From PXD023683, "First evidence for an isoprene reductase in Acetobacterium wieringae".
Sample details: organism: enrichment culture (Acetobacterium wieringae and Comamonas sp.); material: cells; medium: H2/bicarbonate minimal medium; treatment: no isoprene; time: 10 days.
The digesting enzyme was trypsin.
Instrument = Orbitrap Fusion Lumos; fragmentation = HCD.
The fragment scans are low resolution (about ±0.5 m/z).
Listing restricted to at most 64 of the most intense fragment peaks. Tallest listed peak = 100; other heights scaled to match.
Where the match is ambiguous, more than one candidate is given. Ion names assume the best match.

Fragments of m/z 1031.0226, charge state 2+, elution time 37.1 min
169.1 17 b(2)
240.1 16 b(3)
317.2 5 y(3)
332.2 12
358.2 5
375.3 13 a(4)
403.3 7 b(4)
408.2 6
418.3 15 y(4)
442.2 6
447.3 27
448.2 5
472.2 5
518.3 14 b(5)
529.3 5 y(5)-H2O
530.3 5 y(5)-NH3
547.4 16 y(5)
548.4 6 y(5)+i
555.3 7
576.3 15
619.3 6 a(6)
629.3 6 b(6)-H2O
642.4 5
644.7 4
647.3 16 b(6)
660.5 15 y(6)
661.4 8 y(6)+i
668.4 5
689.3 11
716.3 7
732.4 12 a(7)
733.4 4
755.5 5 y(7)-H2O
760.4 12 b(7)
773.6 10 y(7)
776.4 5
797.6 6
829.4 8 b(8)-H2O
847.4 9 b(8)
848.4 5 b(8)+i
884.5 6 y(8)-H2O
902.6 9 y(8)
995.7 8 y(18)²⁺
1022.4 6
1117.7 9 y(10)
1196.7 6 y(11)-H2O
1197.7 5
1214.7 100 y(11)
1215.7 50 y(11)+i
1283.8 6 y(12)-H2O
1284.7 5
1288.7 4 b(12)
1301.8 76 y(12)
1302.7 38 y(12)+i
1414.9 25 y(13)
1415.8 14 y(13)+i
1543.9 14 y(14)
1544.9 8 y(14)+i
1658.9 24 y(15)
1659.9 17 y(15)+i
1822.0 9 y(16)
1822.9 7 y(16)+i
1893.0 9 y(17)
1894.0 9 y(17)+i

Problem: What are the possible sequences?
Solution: APAYDELSPSQELLETGIK - 99%

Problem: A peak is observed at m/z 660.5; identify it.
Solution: m/z 660.5 is y(6): the last 6 residues (LETGIK), charge 1+.

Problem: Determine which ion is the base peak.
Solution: At m/z 1214.7: y(11), corresponding to the last 11 residues (PSQELLETGIK), charge 1+.